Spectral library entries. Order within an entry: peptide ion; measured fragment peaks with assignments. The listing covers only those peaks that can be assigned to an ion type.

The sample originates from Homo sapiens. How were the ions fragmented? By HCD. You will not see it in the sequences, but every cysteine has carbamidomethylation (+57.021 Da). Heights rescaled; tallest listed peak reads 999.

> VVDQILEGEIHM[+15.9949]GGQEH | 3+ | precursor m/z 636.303
[171.149,999] a2;[199.144,449] b2;[156.077,375] y1
[676.798,374] y12^2+;[110.072,324] imm. H;[357.177,275] int. DQI
[733.341,180] y13^2+;[811.317,179] y7;[555.736,176] y10^2+
[854.883,166] y15^2+;[1110.463,143] y10;[527.220,133] y5
[620.255,120] y11^2+;[1239.509,119] y11;[644.799,115] y12-64^2+
[343.161,111] int. VDQ;[611.248,104] y11-18^2+;[314.171,104] b3
[674.257,103] y6;[442.231,102] b4;[822.882,95] y15-64^2+
[747.316,88] y7-64;[1046.461,83] y10-64;[470.260,78] int. DQIL
[788.861,78] y14-17^2+;[101.071,76] imm. Q;[406.160,74] y7^2+
[1352.583,66] y12;[1175.506,64] y11-64;[462.703,63] y8^2+
[610.258,62] y6-64;[924.399,61] y8;[267.109,58] y2-18
[413.240,58] int. ILEG;[102.055,56] imm. E;[285.120,52] y2
[846.371,48] y15-17^2+;[523.737,47] y10-64^2+;[555.315,46] b5
[456.244,44] int. VDQI;[588.260,44] y11-64^2+
Estimated confidence: 99%

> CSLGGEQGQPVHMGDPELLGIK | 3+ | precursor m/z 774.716
[981.488,999] y19^2+;[147.113,846] y1;[248.070,751] b2
[129.102,597] y1-18;[343.145,564] b3-18;[703.382,546] y13^2+
[110.072,520] imm. H;[952.984,504] y18^2+;[133.043,465] a1
[220.076,428] a2;[101.071,422] imm. Q;[130.086,393] y1-17
[1038.525,373] y20^2+ iso1;[1072.553,337] y10;[851.429,289] y16-17^2+
[361.154,282] b3;[1405.735,273] y13;[758.889,268] y14-17^2+
[1209.612,266] y11;[258.146,263] int. SLG;[605.315,260] y11^2+
[769.046,259] parent-17^3+;[230.059,247] b2-18;[1038.023,243] y20^2+
[1079.497,217] b21-18^2+;[768.699,217] parent-18^3+;[317.219,207] y3
[102.056,131] imm. E;[859.933,118] y16^2+;[924.460,116] y17^2+
[260.198,111] y2
Estimated confidence: 99%

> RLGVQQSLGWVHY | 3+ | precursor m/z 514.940
[426.281,999] b4;[319.140,977] y2;[554.340,828] b5
[661.308,788] y5;[398.287,311] a4;[110.071,306] imm. H
[751.419,291] b7-18;[769.431,285] b7;[682.398,275] b6
[327.213,256] b3;[418.208,231] y3;[376.213,220] b7-18^2+
[774.392,219] y6;[861.424,198] y7;[480.235,191] int. GWVH
[277.674,164] b5^2+;[237.134,150] int. VH;[301.129,146] y2-18
[526.347,126] a5;[385.218,115] b7^2+;[604.286,112] y4
[741.435,107] a7;[159.092,102] imm. W;[244.108,97] int. GW
[173.128,88] int. SL-28;[972.461,84] y8-17;[136.076,74] imm. Y
[341.703,58] b6^2+;[423.215,39] int. WVH;[665.369,39] b6-17
[486.239,39] y8-18^2+;[270.192,39] b2;[216.115,35] int. GW-28
[357.189,32] int. LGW;[939.544,32] b9;[129.102,30] int. GV-28
[201.124,28] int. SL;[209.139,28] int. VH-28;[843.415,27] y7-18
[989.485,26] y8;[157.097,26] int. GV;[333.191,22] b6-17^2+
[257.124,22] int. QQ;[387.698,22] y6^2+;[971.470,21] y8-18
[171.113,21] int. LG;[444.225,20] int. SLGW
Estimated confidence: 90%

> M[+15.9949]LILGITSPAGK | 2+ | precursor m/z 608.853
[374.211,999] b3;[233.132,787] a2;[843.493,778] y9
[730.409,685] y8;[261.127,683] b2;[372.224,524] y4
[956.578,338] y10;[560.304,231] y6;[310.213,175] b3-64
[459.255,170] y5;[673.388,93] y7;[346.216,92] a3
[204.134,85] y2;[197.129,72] b2-64;[576.854,64] parent-64^2+
[354.214,57] y4-18;[141.102,53] int. PA-28;[129.102,44] y1-18
[356.200,44] b3-18;[199.181,42] int. LI-28;[1069.663,34] y11
[487.295,32] b4;[544.318,32] b5;[275.172,31] y3
[227.175,29] int. LI;[423.296,28] b4-64;[147.113,28] y1
[441.245,25] y5-18;[186.123,25] y2-18;[284.197,25] int. ILG
[825.486,22] y9-18;[480.320,18] b5-64;[226.119,18] int. PAG
[516.323,17] a5;[169.098,17] int. PA;[712.398,16] y8-18
[130.086,15] y1-17;[542.296,13] y6-18;[359.193,13] int. GITS
[143.118,13] int. LG-28;[171.113,11] int. LG;[600.344,11] parent-17^2+
[120.048,10] a1
Estimated confidence: 99%

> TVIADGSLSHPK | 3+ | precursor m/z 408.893
[173.129,999] a2;[840.421,329] y8;[911.463,264] y9
[201.124,261] b2;[244.168,181] y2;[157.135,175] int. IA-28
[468.257,175] y4;[725.391,171] y7;[185.130,158] int. IA
[581.343,134] y5;[129.103,112] y1-18;[512.779,30] y10^2+
[668.383,29] y6;[381.226,28] y3;[456.240,27] y9^2+
[421.220,25] y8^2+ iso1;[110.073,24] imm. H;[420.719,24] y8^2+
[147.114,24] y1;[159.078,20] int. AD-28;[187.073,20] int. AD
[130.088,20] y1-17
Estimated confidence: 99%